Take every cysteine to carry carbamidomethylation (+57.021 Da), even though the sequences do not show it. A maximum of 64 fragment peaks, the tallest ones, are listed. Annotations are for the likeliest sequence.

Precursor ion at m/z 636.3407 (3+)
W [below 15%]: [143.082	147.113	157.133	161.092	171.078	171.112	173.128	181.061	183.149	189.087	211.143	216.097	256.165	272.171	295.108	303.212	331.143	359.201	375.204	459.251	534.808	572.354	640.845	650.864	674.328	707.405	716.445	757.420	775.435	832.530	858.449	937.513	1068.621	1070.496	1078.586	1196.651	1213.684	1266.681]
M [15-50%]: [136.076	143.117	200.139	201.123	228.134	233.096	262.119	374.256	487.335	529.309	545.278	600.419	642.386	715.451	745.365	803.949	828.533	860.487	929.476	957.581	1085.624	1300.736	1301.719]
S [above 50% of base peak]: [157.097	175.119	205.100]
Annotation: 173.128 [int LS-CO], 175.119 [y1], 200.139 [int AK], 201.123 [int LS], 205.100 [a2], 216.097 [int SQ], 228.134 [int NL], 233.096 [b2], 262.119 [int FN], 303.212 [y2], 374.256 [y3], 375.204 [int FNL], 487.335 [y4], 534.808 [y9-NH3(2+)], 600.419 [y5], 650.864 [y11(2+)], 707.405 [y12(2+)], 715.451 [y6], 828.533 [y7], 858.449 [b15-NH3(2+)], 957.581 [y8], 1068.621 [y9-NH3], 1085.624 [y9], 1196.651 [y10-NH3], 1213.684 [y10], 1300.736 [y11]
Candidate sequences:
1. TMFNLSQQELDIIAKR (prob. 99%)
Calculated mass: 1905.9982 Da | Error: +1.1 ppm | Backbone bonds with an ion: 13 of 15 | Measured neutral mass: 1906.000 Da

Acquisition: The sample comes from Dreissena polymorpha. Digest: trypsin. Data acquired on Q Exactive HF.